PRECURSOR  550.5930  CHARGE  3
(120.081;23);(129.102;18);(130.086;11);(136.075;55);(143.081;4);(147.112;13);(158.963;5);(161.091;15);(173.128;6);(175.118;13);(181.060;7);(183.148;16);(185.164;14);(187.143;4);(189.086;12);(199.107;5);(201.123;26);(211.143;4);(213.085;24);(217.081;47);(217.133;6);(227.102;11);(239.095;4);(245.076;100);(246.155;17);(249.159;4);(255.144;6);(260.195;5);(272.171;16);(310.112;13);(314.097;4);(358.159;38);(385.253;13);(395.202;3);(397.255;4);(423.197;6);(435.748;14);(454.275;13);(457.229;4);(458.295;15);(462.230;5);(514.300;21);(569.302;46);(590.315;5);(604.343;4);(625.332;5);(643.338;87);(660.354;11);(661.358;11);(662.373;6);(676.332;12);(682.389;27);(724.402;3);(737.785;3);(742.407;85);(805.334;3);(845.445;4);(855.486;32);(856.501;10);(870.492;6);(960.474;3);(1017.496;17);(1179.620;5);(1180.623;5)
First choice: TSEDSIGDYLN(+0.98)GHIK - 0.99
Mods: deamidation on N11
Formula: C70H108N18O28
Calculated monoisotopic mass: 1648.7580 Da
Bond coverage: 10 of 14
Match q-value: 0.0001
Protein match: ADP-ribose 1''-phosphate phosphatase (POA1, P38218)
Protein positions: 120-134
Observed mass: 1648.757 Da
Annotated peaks:
y1: 147.112
y2: 260.195
y3: 397.255
y4: 454.275
y5: 569.302
y6: 682.389
y7: 845.445
y8: 960.474
y9: 1017.496
b2: 189.086
y1-18: 129.102
y1-17: 130.086
a2: 161.091
internal N(+0.98)GH: 310.112
internal LN(+0.98)GH: 423.197
imm Y: 136.075

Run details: The sample was taken from Saccharomyces cerevisiae. Experimental condition: material: whole cell lysate, affinity pulldown eluate; medium: YPD; time: mid-exponential phase. The proteins had been digested by trypsin. The instrument in this experiment was Q Exactive.